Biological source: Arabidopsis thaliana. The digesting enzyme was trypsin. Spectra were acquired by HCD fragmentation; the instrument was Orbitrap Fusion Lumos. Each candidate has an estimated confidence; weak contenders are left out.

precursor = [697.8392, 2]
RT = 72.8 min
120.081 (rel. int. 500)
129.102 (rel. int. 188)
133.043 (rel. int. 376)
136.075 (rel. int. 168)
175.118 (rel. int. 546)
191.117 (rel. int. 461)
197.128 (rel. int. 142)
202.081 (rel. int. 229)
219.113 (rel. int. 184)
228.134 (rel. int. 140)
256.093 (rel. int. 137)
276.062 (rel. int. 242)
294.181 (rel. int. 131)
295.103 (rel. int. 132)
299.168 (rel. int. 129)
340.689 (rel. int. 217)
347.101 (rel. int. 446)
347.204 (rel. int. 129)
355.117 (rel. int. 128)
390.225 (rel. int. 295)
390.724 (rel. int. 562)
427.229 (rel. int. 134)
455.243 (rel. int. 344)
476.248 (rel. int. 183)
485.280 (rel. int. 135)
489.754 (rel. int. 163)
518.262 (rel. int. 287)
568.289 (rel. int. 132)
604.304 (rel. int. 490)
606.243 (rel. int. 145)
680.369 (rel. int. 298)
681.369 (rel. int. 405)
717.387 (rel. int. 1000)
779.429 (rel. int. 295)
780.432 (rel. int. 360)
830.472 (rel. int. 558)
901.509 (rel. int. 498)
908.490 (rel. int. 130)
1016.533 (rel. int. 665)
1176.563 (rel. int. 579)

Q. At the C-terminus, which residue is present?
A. That is arginine (R).

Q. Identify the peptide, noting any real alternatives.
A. AFC[Carbamidomethyl]DALIQETAR (0.99)

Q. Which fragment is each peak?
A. 120.081 F immonium; 133.043 C(cam) immonium; 175.118 y1+; 191.117 a2+; 219.113 b2+; 276.062 internal-C[Carbamidomethyl]D; 347.101 internal-C[Carbamidomethyl]DA; 347.204 y3+; 476.248 y4+; 604.304 y5+; 717.387 y6+; 830.472 y7+; 901.509 y8+; 1016.533 y9+; 1176.563 y10+

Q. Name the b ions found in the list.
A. b2.

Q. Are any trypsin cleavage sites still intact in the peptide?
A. Missed cleavages: none.

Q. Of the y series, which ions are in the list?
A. y1, y3, y4, y5, y6, y7, y8, y9 and y10.